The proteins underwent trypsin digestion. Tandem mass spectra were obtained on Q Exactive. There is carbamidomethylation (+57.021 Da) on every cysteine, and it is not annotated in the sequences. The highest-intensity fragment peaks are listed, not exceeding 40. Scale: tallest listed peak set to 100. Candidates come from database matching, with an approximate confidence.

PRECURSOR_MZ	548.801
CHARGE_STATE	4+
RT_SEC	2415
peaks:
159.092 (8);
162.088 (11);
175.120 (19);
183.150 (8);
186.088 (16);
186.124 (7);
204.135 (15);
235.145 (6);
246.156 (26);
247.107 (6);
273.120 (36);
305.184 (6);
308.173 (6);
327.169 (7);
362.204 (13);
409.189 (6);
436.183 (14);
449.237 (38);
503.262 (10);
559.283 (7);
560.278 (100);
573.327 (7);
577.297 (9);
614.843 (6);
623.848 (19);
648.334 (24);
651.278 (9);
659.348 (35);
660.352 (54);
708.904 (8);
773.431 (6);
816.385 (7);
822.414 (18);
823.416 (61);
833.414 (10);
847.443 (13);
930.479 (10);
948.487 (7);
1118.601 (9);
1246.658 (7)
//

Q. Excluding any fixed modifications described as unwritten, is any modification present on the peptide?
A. No, there is none to report.

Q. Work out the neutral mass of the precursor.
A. The neutral mass is 2191.175 Da, from (m/z − 1.00728) × 4.

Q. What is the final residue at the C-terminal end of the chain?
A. K (lysine).

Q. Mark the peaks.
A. y2 +GK 204.14, y3 +T 305.18, y4 +G 362.20, y5 +S 449.24, y6 +Q 577.30, y7 +A 648.33, y9 +GQ 833.41, b10 2+ 573.33, b11 2+ +T 623.85, b13 2+ +IG 708.90, y2-H2O 186.12, y6-H2O 559.28, y9-NH3 816.39, b11-H2O 2+ 614.84, int(QSG) 273.12

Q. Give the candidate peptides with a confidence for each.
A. GIKPILDRHDTIGQAQSGTGK [confident]

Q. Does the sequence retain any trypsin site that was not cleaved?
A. 1 (after R8).